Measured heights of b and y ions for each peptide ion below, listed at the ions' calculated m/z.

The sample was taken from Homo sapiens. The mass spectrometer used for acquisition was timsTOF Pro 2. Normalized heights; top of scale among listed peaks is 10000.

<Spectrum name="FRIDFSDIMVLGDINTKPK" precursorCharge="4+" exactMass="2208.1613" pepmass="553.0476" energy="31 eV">
<mz>244.166 304.177 436.745 473.308 532.288 587.351 608.342 679.356 872.484 881.415 994.499 1125.540 1215.677 1224.608</mz>
<intensity>10000 2264 6040 4150 9810 4905 8301 1887 2075 8867 7549 4529 5283 2075</intensity>
<ann>"y2" "b2" "y8^2" "y4" "b4" "y5" "y11^2" "b5" "y8" "b7" "b8" "b9" "y11" "b10"</ann>
</Spectrum>

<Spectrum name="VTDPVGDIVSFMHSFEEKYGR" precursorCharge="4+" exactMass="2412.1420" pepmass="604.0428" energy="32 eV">
<mz>523.299 652.341 781.384 865.422 1000.980 1015.484 1152.543</mz>
<intensity>5122 5610 4390 10000 3293 1342 5977</intensity>
<ann>"y4" "y5" "y6" "y14^2" "y17^2" "y8" "y9"</ann>
</Spectrum>

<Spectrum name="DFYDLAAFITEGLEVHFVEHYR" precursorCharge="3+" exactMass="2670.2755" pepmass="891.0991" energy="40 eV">
<mz>263.103 338.182 426.166 475.241 494.243 541.193 543.778 604.284 654.277 664.841 693.352 703.352 725.314 757.873 796.351 808.397 850.421 864.939 938.473 973.992 987.480 1009.510 1066.052 1086.548 1123.566 1205.097 1215.591 1328.675 1385.696</mz>
<intensity>1403 1808 2288 1992 1882 2805 1292 406 369 959 1698 1698 996 1070 369 812 775 1844 2362 1771 1476 10000 2067 1992 775 1439 886 812 2177</intensity>
<ann>"b2" "y2" "b3" "y3" "y7^2" "b4" "y8^2" "y4" "b5" "y10^2" "y11^2" "y5" "b6" "y12^2" "b7" "y13^2" "y6" "y14^2" "y15^2" "y16^2" "y7" "y17^2" "y18^2" "y8" "y19^2" "y20^2" "y9" "y10" "y11"</ann>
</Spectrum>

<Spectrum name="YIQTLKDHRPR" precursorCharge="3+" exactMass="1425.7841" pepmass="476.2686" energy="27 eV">
<mz>283.169 340.683 404.730 405.213 461.272 506.261 511.796 565.332 575.826 619.345 632.368 680.359 808.454 1022.585</mz>
<intensity>6001 8589 10000 4119 6235 5176 8472 8115 9414 8115 4941 1177 1294 4941</intensity>
<ann>"y4^2" "y5^2" "y6^2" "b3" "y7^2" "b4" "y8^2" "y4" "y9^2" "b5" "y10^2" "y5" "y6" "y8"</ann>
</Spectrum>

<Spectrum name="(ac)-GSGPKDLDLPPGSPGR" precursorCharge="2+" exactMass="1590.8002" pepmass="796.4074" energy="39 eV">
<mz>244.093 329.193 570.299 584.267 667.352 1008.547 1417.696</mz>
<intensity>1530 5410 5176 9058 2471 10000 3411</intensity>
<ann>"b3" "y3" "y6" "b6" "y7" "y10" "b15"</ann>
</Spectrum>

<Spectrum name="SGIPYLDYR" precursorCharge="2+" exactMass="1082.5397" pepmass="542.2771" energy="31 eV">
<mz>338.182 566.293 729.357 826.409 939.493</mz>
<intensity>10000 2037 4907 4353 1019</intensity>
<ann>"y2" "y4" "y5" "y6" "y7"</ann>
</Spectrum>

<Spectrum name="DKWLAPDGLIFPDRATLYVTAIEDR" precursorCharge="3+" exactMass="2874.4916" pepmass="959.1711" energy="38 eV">
<mz>244.129 290.146 430.208 543.293 614.330 704.383 711.382 940.499 955.512 966.489 1025.552 1079.573 1109.599 1131.592 1167.110 1223.652 1316.692 1351.197 1468.747</mz>
<intensity>2766 1383 2766 6382 6064 1277 1170 2446 4148 5107 1170 1064 4363 10000 2766 6597 5850 2659 1170</intensity>
<ann>"b2" "y2" "b3" "b4" "b5" "y12^2" "b6" "y16^2" "b17^2" "y8" "y18^2" "y9" "b10" "y20^2" "y21^2" "y22^2" "y23^2" "b24^2" "b13"</ann>
</Spectrum>

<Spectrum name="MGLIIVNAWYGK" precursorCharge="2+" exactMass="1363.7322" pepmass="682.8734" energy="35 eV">
<mz>189.069 302.153 367.198 415.237 528.321 553.277 624.314 738.357 812.470 837.425 950.509 1063.594 1233.699</mz>
<intensity>7319 5854 10000 5977 4756 6099 2927 4268 1342 5610 7803 1219 1219</intensity>
<ann>"b2" "b3" "y3" "b4" "b5" "y4" "y5" "y6" "b8" "y7" "y8" "y9" "y11"</ann>
</Spectrum>

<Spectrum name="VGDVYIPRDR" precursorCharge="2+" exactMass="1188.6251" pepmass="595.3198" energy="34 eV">
<mz>272.124 290.146 371.193 446.247 534.256 543.300 647.340 656.384 744.393 819.447 918.516 1015.521 1033.542 1090.564</mz>
<intensity>10000 1523 3511 1722 3047 1788 1788 1722 1655 3376 1458 1589 1788 2517</intensity>
<ann>"b3" "y2" "b4" "y3" "b5" "y4" "b6" "y5" "b7" "y6" "y7" "b9" "y8" "y9"</ann>
</Spectrum>

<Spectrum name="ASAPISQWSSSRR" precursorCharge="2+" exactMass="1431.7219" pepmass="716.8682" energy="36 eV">
<mz>331.220 418.252 440.250 655.341 778.395 993.486 1258.617</mz>
<intensity>2325 4651 5815 10000 4651 3022 8140</intensity>
<ann>"y2" "y3" "b5" "b7" "y6" "y8" "b12"</ann>
</Spectrum>

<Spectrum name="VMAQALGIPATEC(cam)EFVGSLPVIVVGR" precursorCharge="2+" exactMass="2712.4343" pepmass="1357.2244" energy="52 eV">
<mz>331.209 543.361 614.333 671.354 739.482 784.439 939.599 952.528 1053.576</mz>
<intensity>7598 10000 6602 6602 4399 7402 4399 2200 4800</intensity>
<ann>"y3" "y5" "b6" "b7" "y7" "b8" "y9" "b10" "b11"</ann>
</Spectrum>